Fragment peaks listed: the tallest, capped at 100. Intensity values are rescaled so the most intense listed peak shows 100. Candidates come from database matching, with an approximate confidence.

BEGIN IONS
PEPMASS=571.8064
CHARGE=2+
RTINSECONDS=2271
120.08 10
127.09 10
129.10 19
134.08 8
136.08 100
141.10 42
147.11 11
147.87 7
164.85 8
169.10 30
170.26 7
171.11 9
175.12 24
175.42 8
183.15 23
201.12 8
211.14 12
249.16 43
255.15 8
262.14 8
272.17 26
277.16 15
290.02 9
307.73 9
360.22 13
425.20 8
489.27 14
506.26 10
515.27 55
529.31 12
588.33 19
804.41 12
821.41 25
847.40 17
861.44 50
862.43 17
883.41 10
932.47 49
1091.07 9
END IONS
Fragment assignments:
147.11 → y1
360.22 → y3
489.27 → y4
588.33 → y5
804.41 → y7
861.44 → y8
932.47 → y9
515.27 → y10^2
211.14 → b2
129.10 → y1-H2O
506.26 → y10-H2O^2
183.15 → a2
Candidate peptides:
1. LPAGTDVENVK - 99%
PTMs: none
Formula: C49H83N13O18
Monoisotopic mass: 1141.5979 Da
Precursor mass error: +0.3 ppm
Source protein: Hsp16-like protein (PTSG_01546, F2U0N4)
Protein positions: 188-198
Precursor neutral mass: 1141.598 Da

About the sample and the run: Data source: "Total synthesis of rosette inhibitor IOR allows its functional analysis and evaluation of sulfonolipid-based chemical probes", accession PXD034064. Proteolysis: trypsin.